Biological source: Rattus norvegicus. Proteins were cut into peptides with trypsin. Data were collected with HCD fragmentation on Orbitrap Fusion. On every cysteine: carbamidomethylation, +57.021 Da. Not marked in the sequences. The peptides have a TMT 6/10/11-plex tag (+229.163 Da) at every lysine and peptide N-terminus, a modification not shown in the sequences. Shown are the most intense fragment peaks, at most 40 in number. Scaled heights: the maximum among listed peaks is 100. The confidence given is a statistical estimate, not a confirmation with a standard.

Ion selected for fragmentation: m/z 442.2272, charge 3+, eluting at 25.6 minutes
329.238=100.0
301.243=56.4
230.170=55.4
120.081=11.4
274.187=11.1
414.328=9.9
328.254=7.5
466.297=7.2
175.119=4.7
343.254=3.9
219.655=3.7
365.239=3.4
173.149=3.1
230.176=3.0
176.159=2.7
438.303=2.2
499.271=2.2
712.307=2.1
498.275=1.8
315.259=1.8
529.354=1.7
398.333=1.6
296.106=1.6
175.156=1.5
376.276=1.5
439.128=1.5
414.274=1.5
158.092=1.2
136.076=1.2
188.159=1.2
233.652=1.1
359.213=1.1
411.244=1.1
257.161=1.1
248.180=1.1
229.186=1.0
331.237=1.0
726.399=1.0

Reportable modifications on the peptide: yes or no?
Negative.

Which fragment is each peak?
175.119 is y1, 274.187 is y2, 712.307 is y5, 329.238 is b1, 466.297 is b2, 233.652 is b2 2+, 158.092 is y1-NH3, 257.161 is y2-NH3, 301.243 is a1, 438.303 is a2, 439.128 is int. CYD, 120.081 is imm F, 136.076 is imm Y, 230.170 is cleaved tag

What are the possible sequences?
VHFCYDVR, probability 0.98

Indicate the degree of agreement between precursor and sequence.
Theoretical m/z = 442.2272, thus error = +0.1 ppm.

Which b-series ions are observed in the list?
b1 and b2.

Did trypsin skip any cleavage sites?
There are none.